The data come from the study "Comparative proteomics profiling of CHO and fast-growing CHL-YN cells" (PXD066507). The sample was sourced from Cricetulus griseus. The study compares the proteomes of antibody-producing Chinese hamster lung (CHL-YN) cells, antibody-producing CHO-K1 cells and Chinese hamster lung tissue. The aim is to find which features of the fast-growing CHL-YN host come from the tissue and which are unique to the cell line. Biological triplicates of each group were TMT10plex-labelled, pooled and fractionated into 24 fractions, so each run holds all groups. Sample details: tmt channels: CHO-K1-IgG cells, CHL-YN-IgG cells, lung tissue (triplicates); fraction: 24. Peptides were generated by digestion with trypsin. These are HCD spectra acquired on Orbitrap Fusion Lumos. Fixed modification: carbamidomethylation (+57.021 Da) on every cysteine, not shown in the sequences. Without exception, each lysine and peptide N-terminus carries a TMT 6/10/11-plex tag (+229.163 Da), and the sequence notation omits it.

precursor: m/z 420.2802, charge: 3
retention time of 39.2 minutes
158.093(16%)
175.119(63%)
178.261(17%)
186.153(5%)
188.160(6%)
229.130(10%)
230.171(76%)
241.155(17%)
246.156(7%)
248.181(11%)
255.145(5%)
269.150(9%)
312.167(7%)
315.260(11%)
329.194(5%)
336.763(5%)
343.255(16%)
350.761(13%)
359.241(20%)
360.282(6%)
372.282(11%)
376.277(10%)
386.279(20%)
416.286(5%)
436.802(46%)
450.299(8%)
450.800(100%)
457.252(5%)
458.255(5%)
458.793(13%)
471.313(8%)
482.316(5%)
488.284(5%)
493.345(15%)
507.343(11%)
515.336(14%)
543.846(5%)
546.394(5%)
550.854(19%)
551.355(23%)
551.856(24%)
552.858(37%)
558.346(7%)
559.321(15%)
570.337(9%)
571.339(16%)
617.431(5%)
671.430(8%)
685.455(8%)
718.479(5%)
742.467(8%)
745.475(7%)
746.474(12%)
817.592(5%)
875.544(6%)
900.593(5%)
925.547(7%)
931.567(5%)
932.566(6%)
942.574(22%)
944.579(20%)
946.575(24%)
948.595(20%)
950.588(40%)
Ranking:
1) LKAEIAR, 70%
2) LKAELAR, 30%
Fragment assignments under the best match: y1-NH3 at 158.093, y1 at 175.119, y2-NH3 at 229.130, whole tag at 230.171, y2 at 246.156, a1 at 315.260, b1 at 343.255, b2(2+) at 350.761, y3 at 359.241, b3(2+) at 386.279, b4(2+) at 450.800, y6(2+) at 458.793, y4 at 488.284, b5(2+) at 507.343, KAE internal at 558.346, y5 at 559.321, KAEI internal at 671.430, b4 at 900.593